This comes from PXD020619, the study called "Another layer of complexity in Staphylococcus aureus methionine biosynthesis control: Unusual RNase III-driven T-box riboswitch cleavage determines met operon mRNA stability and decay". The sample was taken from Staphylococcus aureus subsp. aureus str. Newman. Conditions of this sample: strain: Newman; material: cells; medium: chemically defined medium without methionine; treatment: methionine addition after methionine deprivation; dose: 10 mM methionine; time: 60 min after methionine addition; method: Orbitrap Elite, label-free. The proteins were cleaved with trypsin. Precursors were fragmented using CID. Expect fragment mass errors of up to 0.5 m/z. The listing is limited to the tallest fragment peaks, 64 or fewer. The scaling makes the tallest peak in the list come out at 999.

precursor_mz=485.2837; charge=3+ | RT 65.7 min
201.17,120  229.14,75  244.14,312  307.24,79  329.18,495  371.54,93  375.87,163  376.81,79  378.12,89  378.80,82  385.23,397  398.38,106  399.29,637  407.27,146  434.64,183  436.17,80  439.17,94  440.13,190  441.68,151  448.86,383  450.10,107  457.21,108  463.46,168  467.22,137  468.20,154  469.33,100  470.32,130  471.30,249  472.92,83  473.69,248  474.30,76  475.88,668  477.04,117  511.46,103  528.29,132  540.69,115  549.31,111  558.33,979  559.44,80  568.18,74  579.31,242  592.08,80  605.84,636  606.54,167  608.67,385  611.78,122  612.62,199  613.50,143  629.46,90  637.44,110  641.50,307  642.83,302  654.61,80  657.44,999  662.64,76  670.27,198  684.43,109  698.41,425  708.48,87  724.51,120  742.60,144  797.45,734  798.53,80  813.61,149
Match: NGDKIIGVVSNIPK
ID confidence: 0.99
Precursor error: -0.5 ppm
Explained intensity: 49%
Bonds covered: 9 of 13
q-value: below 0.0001
Measured neutral mass: 1452.829 Da
Order taken from the database: N1-I5
Peak annotations: y2 at 244.14 | y6^2 at 329.18 | y7^2 at 378.80 | b8^2 at 399.29 | y8^2 at 407.27 | b9^2 at 448.86 | y4 at 471.30 | b5 at 528.29 | b11^2 at 549.31 | y5 at 558.33 | y5+i at 559.44 | b12^2 at 605.84 | b6 at 641.50 | b13^2 at 654.61 | y6 at 657.44 | b7 at 698.41 | b8 at 797.45 | b8+i at 798.53